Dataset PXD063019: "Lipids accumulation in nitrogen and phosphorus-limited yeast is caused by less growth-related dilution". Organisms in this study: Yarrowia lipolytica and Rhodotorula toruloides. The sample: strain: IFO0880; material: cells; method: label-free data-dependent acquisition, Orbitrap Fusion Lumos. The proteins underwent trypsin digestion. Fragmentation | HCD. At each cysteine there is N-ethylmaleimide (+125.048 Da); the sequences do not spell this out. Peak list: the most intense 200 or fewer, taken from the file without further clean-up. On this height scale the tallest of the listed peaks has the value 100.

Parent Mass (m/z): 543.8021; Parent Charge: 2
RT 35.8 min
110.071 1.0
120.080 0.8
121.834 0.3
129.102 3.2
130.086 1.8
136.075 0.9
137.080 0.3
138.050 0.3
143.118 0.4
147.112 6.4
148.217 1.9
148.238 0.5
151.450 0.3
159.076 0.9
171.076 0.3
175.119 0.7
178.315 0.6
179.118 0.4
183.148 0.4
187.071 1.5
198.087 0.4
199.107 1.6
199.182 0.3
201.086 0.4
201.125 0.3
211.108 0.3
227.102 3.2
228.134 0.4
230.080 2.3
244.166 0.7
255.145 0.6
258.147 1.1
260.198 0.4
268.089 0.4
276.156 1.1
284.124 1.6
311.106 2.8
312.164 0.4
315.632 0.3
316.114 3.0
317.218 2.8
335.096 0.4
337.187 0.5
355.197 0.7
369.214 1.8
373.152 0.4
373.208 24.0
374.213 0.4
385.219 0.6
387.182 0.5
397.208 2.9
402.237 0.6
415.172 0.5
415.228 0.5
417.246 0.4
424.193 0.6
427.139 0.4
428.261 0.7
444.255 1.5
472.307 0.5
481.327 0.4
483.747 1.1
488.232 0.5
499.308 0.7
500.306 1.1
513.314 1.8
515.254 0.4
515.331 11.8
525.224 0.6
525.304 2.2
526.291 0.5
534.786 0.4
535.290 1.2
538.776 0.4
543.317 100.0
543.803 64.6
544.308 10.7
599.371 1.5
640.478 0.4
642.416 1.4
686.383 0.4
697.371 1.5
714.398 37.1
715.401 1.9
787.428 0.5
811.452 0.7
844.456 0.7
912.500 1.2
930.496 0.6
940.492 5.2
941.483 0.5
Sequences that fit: {"RMLVVDPEK": "almost certain, 99%"}
Bond coverage: 6 of 8; Observed mass: 1085.590 Da; Order taken from the database: M2-V4
Identified fragments: y1-H2O (129.102) | y1-NH3 (130.086) | y1 (147.112) | PE-CO internal (199.107) | PE internal (227.102) | y2-H2O (258.147) | y2 (276.156) | y3-H2O (355.197) | y3 (373.208) | y3 13C (374.213) | a4 (472.307) | y4 (488.232) | b4 (500.306) | prec-NH3++ (535.290) | prec++ (543.803) | prec++ 13C (544.308) | b5 (599.371) | b6-NH3 (697.371) | b6 (714.398) | b6 13C (715.401) | b7 (811.452) | y8-H2O (912.500) | y8 (930.496) | b8 (940.492)